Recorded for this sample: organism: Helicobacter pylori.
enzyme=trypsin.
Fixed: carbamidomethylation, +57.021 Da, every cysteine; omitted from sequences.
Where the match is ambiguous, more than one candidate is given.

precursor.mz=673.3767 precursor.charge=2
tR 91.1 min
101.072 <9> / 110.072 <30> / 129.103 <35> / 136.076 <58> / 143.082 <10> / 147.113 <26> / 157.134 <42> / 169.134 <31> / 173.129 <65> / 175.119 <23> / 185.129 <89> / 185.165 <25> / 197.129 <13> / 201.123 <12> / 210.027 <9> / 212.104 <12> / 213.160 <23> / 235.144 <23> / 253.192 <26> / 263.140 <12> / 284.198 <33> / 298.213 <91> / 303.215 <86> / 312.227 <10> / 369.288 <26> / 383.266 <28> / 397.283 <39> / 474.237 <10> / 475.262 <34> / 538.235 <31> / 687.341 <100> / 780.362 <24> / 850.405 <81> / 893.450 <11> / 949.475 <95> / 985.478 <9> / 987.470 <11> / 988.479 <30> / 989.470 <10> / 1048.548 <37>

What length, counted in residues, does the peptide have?
A total of 12 residues.

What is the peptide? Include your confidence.
IALVVYPDGDKR - 99%

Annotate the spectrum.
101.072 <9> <n/a> / 110.072 <30> <n/a> / 129.103 <35> <n/a> / 136.076 <58> <immonium Y> / 143.082 <10> <n/a> / 147.113 <26> <n/a> / 157.134 <42> <a2> / 169.134 <31> <n/a> / 173.129 <65> <n/a> / 175.119 <23> <y1> / 185.129 <89> <b2> / 185.165 <25> <internal LV-CO> / 197.129 <13> <n/a> / 201.123 <12> <n/a> / 210.027 <9> <n/a> / 212.104 <12> <n/a> / 213.160 <23> <internal LV> / 235.144 <23> <internal VY-CO> / 253.192 <26> <n/a> / 263.140 <12> <internal VY> / 284.198 <33> <internal ALV> / 298.213 <91> <b3> / 303.215 <86> <y2> / 312.227 <10> <internal LVV> / 369.288 <26> <a4> / 383.266 <28> <internal ALVV> / 397.283 <39> <b4> / 474.237 <10> <n/a> / 475.262 <34> <y4> / 538.235 <31> <n/a> / 687.341 <100> <y6> / 780.362 <24> <n/a> / 850.405 <81> <y7> / 893.450 <11> <n/a> / 949.475 <95> <y8> / 985.478 <9> <n/a> / 987.470 <11> <n/a> / 988.479 <30> <n/a> / 989.470 <10> <n/a> / 1048.548 <37> <y9>